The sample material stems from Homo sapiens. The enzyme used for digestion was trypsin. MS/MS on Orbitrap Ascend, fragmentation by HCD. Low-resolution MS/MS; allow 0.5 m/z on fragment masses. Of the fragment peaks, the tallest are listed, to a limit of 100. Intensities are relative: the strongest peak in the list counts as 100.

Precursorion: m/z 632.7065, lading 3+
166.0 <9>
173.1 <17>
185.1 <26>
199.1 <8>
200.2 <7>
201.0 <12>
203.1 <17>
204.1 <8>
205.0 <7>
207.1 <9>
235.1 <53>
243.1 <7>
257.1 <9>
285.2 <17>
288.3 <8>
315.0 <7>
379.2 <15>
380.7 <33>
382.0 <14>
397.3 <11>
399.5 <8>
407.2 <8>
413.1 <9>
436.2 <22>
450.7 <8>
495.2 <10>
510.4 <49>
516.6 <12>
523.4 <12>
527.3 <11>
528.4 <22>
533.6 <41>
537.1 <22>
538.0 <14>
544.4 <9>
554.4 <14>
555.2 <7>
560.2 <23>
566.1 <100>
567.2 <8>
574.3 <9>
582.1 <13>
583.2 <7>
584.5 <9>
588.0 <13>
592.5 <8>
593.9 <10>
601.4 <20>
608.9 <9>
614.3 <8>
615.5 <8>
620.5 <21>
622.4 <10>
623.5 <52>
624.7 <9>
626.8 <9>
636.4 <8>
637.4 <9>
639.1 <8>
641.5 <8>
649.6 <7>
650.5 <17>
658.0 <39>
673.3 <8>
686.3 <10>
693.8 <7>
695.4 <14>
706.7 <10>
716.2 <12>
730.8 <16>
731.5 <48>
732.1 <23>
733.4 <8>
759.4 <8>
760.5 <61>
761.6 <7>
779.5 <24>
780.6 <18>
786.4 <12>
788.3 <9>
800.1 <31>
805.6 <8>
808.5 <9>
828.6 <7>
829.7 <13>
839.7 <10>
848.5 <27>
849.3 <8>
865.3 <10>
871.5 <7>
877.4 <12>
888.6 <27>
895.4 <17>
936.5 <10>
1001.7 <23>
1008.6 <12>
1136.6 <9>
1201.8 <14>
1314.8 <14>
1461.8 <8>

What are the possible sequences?
AEPHFLSILQHLLLVR(+10.01)
Probability correct: 99%

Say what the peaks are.
m/z 173.1: a2
m/z 185.1: y1
m/z 380.7: y6++
m/z 397.3: y3
m/z 510.4: y4
m/z 554.4: a5
m/z 566.1: y14+++
m/z 601.4: y10++
m/z 623.5: y5
m/z 624.7: y5 M+1
m/z 626.8: precursor-H2O+++
m/z 637.4: b11++
m/z 658.0: y11++
m/z 693.8: b12++
m/z 695.4: b6
m/z 731.5: y12++
m/z 760.5: y6
m/z 761.6: y6 M+1
m/z 800.1: y13++
m/z 839.7: y14-H2O++
m/z 848.5: y14++
m/z 871.5: y7-NH3
m/z 877.4: b8-H2O
m/z 888.6: y7
m/z 895.4: b8
m/z 1001.7: y8
m/z 1008.6: b9
m/z 1136.6: b10
m/z 1201.8: y10
m/z 1314.8: y11

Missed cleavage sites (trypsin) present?
Zero missed sites.

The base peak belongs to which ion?
m/z: 566.1 | Ion: y14+++ | Description: the last 14 residues (PHFLSILQHLLLVR), charge 3+

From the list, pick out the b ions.
b6, b8, b9, b10, b11 and b12.

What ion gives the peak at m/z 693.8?
m/z 693.8 is due to b12++, that is, the first 12 residues (AEPHFLSILQHL), charge 2+.